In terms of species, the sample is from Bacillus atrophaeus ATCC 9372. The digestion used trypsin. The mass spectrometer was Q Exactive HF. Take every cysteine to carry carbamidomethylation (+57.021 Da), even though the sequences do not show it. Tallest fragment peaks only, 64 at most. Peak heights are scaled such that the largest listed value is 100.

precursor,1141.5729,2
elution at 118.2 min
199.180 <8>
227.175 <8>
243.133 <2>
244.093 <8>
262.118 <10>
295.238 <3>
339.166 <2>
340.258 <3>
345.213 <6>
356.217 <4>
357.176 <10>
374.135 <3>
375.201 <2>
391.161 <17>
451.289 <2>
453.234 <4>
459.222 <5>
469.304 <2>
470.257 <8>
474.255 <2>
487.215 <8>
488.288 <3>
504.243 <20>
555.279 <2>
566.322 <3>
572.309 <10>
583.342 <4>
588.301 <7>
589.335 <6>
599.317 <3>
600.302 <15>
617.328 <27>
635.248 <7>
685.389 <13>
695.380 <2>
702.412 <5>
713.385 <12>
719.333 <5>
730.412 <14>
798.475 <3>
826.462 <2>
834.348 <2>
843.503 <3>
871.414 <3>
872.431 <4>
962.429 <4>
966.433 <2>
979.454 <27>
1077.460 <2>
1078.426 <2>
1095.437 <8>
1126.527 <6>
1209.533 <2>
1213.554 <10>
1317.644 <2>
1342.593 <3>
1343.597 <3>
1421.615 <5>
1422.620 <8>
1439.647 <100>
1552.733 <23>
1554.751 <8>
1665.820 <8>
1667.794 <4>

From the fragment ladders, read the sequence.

The precursor ion at m/z 1141.5729 carries charge 2+, so its neutral mass is 2281.131 Da.

y series, read from the C-terminus, starting from water plus a proton (19.018):
y(n) 345.213: +326.195 = a stretch of undetermined residues
y(n) 474.255: +129.042 = E
y(n) 588.301: +114.046 = N
y(n) 719.333: +131.032 = M
y(n) 979.454: +260.121 = maybe L/I + M(+15.99), or P + Y; order not shown
y(n) 1126.527: +147.073 = F
y(n) 1213.554: +87.027 = S
y(n) 1342.593: +129.039 = E
y(n) 1439.647: +97.054 = P
y(n) 1552.733: +113.086 = L/I
y(n) 1665.820: +113.087 = L/I
Subtracting the last y ion from MH+: 616.32 = a stretch of undetermined residues

We read the b series from the N-terminus, starting from a proton (1.007):
b2 227.175: +226.168 = tentatively L/I + L/I
b4 488.288: +261.113 = maybe F + N; order not shown
b5 617.328: +129.040 = E
b6 730.412: +113.084 = L/I
b7 843.503: +113.091 = L/I

What the steps support is (226.168 Da)(261.113 Da)ELLPESF(260.121 Da)MNE(326.195 Da); they leave the rest open. L stands for leucine or isoleucine, which have the same mass.

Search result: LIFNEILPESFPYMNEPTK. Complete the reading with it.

The gap of 226.168 is LI, calculated 226.168.
The gap of 261.113 is FN, calculated 261.111.
The gap of 260.121 is PY, calculated 260.116.
The gap of 326.195 is PTK, calculated 326.195.
Whole peptide: calculated 2281.134 Da, measured 2281.131.

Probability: 0.99
Interpreted peaks:
345.213 y3
474.255 y4
588.301 y5
719.333 y6
979.454 y8
1126.527 y9
1213.554 y10
1342.593 y11
1439.647 y12
1552.733 y13
1665.820 y14
227.175 b2
488.288 b4
617.328 b5
730.412 b6
843.503 b7
962.429 y8-NH3
1422.620 y12-NH3
599.317 b5-H2O
600.302 b5-NH3
713.385 b6-NH3
826.462 b7-NH3
199.180 a2
589.335 a5
243.133 int. EI
244.093 int. NE
262.118 int. FN
339.166 int. NEI-H2O
356.217 int. EIL
357.176 int. NEI
375.201 int. IFN
391.161 int. FNE
470.257 int. NEIL
504.243 int. IFNE
635.248 int. PYMNE
1343.597 y11 isotope